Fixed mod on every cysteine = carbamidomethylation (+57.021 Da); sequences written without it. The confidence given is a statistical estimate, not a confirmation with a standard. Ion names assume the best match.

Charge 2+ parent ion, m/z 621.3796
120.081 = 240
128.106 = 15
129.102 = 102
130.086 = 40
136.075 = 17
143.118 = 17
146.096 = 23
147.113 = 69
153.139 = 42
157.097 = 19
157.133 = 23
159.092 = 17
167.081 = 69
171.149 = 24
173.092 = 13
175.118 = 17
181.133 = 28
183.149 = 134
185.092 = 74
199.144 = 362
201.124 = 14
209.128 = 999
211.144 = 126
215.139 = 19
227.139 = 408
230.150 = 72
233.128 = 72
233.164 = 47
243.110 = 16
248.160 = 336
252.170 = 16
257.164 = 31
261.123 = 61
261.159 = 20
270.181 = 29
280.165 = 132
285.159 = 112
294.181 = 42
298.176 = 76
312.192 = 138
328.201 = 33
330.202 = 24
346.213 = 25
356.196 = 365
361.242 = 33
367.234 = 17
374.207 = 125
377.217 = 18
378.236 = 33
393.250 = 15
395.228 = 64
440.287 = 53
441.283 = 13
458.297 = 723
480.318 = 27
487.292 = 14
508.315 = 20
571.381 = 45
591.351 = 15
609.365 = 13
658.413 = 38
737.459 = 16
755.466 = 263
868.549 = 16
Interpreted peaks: 147.113 is y1+ +K | 248.160 is y2+ +T | 361.242 is y3+ +I | 458.297 is y4+ +P | 571.381 is y5+ +I | 658.413 is y6+ +S | 755.466 is y7+ +P | 378.236 is y7++ | 868.549 is y8+ +I | 508.315 is y9++ +F | 227.139 is b2+ +(+26)-IS | 374.207 is b3+ +F | 487.292 is b4+ +I | 129.102 is y1-H2O+ | 130.086 is y1-NH3+ | 230.150 is y2-H2O+ | 440.287 is y4-H2O+ | 737.459 is y7-H2O+ | 209.128 is b2-H2O+ | 356.196 is b3-H2O+ | 199.144 is a2+ | 346.213 is a3+ | 157.097 is PS-CO internal | 167.081 is PS-H2O internal | 183.149 is IP-CO internal | 185.092 is PS internal | 201.124 is SI internal | 211.144 is IP internal | 215.139 is IT internal | 233.164 is FI-CO internal | 261.159 is FI internal | 280.165 is IPS-H2O internal | 294.181 is PIT-H2O internal | 298.176 is IPS internal | 312.192 is PIT internal | 395.228 is PSIP internal | 120.081 is F immonium
Peptide candidates:
  (+26)-ISFIPSIPITK [90%]
Modifications: an acetaldehyde adduct on the N-terminus
Theoretical neutral mass: 1240.7431 Da
Mass error: +1.2 ppm
Explained intensity: 88%
Backbone bonds with an ion: 9 of 10
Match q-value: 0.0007
Source protein: OmpA family protein (TDE_2028, Q73L37)
Organism: Treponema denticola
Order taken from the database: I1-S2

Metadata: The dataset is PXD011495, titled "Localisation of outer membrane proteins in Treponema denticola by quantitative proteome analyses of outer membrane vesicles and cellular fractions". The sample comes from Treponema denticola ATCC 35405. Recorded for this sample: strain: ATCC 35405. Enzyme used for proteolysis: trypsin. The instrument used was Q Exactive.